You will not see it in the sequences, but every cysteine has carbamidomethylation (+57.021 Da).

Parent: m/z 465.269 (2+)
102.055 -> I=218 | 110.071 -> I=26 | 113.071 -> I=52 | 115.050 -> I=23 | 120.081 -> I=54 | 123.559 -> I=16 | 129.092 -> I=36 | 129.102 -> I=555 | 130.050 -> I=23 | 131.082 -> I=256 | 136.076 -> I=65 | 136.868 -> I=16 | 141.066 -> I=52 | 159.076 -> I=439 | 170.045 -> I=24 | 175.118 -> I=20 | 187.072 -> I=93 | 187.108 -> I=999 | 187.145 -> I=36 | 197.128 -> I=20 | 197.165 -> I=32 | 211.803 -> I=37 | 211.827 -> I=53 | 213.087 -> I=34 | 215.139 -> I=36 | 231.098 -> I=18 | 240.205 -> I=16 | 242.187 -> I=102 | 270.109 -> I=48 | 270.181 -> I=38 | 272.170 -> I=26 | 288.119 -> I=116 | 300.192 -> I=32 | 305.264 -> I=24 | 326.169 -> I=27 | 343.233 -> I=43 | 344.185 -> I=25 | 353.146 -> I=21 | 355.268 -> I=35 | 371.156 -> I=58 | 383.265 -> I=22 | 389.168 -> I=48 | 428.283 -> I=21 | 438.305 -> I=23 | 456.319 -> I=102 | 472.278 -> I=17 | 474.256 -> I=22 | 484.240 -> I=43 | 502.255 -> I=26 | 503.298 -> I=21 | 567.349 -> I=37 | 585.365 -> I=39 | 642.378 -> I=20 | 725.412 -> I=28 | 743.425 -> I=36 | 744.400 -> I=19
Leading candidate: TGETIKIPA
ID confidence: 99%
Modifications: none | Molecular formula: C41H72N10O14 | Calculated mass: 928.5229 Da | Explained intensity: 68% | Protein: DNA-binding protein HU family (hupB3, Q0K1U9) | Residues: 65-73 | Species: Cupriavidus necator | Observed mass: 928.523 Da
Explained peaks:
102.06 E immonium
131.08 a(2)
141.07 b(2)-H2O
159.08 b(2)
187.07 internal GE
187.11 y(2)
187.15 internal TI-CO
197.13 internal TI-H2O
213.09 internal ET-H2O
215.14 internal TI
231.10 internal ET
242.19 internal IK
270.11 b(3)-H2O
288.12 b(3)
300.19 y(3)
343.23 internal TIK
355.27 internal IKI
371.16 b(4)-H2O
389.17 b(4)
428.28 y(4)
456.32 internal TIKI
472.28 internal ETIK
474.26 a(5)
484.24 b(5)-H2O
502.26 b(5)
725.41 b(7)-H2O
743.43 b(7)

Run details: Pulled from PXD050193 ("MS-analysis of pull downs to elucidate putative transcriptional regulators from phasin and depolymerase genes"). The sample was obtained from Cupriavidus necator H16. Recorded for this sample: strain: Re2058/pCB113 (derived from H16); material: promoter pull-down eluate from crude protein extract; medium: mineral salts medium with canola oil and urea; treatment: promoter DNA pull-down. Protein cleavage by trypsin. Run on Q Exactive HF. Fragment m/z values are singly charged equivalents where a charge could be assigned, and as recorded otherwise.